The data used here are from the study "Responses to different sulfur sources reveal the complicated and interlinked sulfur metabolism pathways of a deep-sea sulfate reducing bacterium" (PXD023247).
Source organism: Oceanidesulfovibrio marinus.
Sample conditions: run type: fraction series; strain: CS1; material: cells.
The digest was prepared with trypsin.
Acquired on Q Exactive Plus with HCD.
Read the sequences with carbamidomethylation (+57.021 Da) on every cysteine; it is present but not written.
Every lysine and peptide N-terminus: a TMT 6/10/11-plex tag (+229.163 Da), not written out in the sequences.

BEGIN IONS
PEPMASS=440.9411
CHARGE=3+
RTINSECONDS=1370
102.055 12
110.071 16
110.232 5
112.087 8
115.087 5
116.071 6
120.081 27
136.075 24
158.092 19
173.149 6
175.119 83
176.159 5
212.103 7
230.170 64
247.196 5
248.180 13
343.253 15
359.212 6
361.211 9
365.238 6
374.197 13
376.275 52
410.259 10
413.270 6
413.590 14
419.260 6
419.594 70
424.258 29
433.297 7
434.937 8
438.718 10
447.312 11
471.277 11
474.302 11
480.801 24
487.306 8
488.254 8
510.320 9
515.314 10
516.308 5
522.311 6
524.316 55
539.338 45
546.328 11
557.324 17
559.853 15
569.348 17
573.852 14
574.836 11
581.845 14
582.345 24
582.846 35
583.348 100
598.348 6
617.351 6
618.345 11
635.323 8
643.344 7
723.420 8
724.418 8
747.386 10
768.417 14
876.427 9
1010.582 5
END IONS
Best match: MKEISVR
Certainty: firm, 98%
Modifications: only the fixed ones; Molecular formula: C52[13C]8H107N13[15N]2O15S; Monoisotopic mass: 1319.8001 Da; Precursor mass error: +1.0 ppm; Backbone bonds with an ion: 5 of 6; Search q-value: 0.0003; Species: Oceanidesulfovibrio marinus; Order not fixed by the main ion series: K2-E3
Interpreted peaks: Imm-E = 102.055, Imm-R-NH3 = 112.087, y1-NH3 = 158.092, y1 = 175.119, whole tag = 230.170, b1 = 361.211, b3²⁺ = 424.258, parent-H2O³⁺ = 434.937, y4 = 474.302, b4²⁺ = 480.801, b5-H2O²⁺ = 515.314, b5²⁺ = 524.316, b6²⁺ = 573.852